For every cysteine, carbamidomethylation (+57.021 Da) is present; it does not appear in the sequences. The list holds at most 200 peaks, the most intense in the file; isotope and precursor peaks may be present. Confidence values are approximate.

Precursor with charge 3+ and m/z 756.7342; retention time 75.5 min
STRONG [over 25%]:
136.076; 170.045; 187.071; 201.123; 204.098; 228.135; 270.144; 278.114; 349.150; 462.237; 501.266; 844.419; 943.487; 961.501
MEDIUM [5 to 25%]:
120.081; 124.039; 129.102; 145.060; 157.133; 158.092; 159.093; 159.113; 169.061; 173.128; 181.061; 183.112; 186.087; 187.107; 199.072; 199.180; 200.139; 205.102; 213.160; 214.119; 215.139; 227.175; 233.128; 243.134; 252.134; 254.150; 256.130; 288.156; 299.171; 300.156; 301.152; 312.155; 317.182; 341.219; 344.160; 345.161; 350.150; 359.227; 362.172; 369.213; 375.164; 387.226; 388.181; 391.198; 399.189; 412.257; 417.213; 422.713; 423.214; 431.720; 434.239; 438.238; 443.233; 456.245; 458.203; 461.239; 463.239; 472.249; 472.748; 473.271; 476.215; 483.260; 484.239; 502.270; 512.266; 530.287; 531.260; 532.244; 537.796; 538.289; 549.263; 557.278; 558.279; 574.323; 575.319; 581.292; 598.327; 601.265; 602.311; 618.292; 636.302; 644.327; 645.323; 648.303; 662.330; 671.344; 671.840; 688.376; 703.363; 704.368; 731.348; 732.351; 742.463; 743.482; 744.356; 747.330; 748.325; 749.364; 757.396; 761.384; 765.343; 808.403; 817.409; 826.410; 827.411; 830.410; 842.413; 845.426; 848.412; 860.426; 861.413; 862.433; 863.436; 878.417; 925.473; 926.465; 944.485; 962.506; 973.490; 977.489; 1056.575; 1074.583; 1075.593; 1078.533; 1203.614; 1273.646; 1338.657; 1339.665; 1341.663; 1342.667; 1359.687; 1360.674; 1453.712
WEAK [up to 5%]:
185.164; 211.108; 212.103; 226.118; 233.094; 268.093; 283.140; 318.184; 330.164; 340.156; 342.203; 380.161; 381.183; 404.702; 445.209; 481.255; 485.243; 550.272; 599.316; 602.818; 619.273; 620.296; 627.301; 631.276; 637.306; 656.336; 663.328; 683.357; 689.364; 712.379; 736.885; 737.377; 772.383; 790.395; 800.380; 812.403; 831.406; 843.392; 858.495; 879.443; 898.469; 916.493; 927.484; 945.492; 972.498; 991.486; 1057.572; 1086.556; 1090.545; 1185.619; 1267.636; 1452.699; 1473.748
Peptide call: ISSVNPYTVLESSIYNAIINA
Confidence: 0.99
Alternative assignments: n/a
Formula: C102H162N24O34 | Calculated mass: 2267.1685 Da | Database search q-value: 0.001 | Protein's organism: Olea europaea | Measured neutral mass: 2267.181 Da | Stretches of unproven order: I1-S2, P6-Y7, E11-I18, N20-A21
Peak annotations: 204.098: y2, 136.076: immonium Y, 187.071: y2-17, 349.150: YNA internal, 844.419: b8-18, 961.501: b9, 462.237: IYNA internal, 943.487: b9-18, 270.144: b3-18, 501.266: b5, 201.123: b2, 186.087: y2-18, 299.171: y3-18, 317.182: y3, 944.485: b9-18 13C, 173.128: a2, 862.433: b8, 369.213: b4-18, 845.426: b8-18 13C, 962.506: b9 13C, 344.160: PYT-18 internal, 388.181: SSVN internal, 484.239: b5-17, 1074.583: b10, 703.363: PYTVLE internal, 183.112: b2-18, 761.384: b7, 574.323: PYTVL internal, 301.152: SVN internal, 863.436: b8 13C, 391.198: IYN internal, 461.239: PYTV internal, 300.156: y3-17, 1359.687: b13-18, 362.172: PYT internal, 341.219: IIN internal, 463.239: IYNA internal 13C, 288.156: b3, 205.102: y2 13C, 1056.575: b10-18, 483.260: b5-18, 502.270: b5 13C, 704.368: PYTVLE internal 13C, 312.155: LES-18 internal, 359.227: a4, 412.257: y4-18, 581.292: b6-17, 476.215: NPYT internal, 1075.593: b10 13C, 744.356: b7-17, 473.271: a5, 375.164: NPY internal, 387.226: b4, 345.161: PYT-18 internal 13C, 1057.572: b10-18 13C, 318.184: y3 13C, 485.243: b5-17 13C, 945.492: b9-18 13C2, 342.203: VLE internal, 283.140: SVN-18 internal, 1473.748: b14-17, 1185.619: b11-18, 330.164: LES internal

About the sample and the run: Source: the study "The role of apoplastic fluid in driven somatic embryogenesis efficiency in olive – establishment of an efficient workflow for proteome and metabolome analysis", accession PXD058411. Organism(s): Olea europaea subsp. europaea. Experimental condition: strain: cultivar Galega vulgar, embryogenic line; material: conditioned culture medium (secretome). Cleaved with trypsin. What were the spectra measured on? Orbitrap Exploris 240.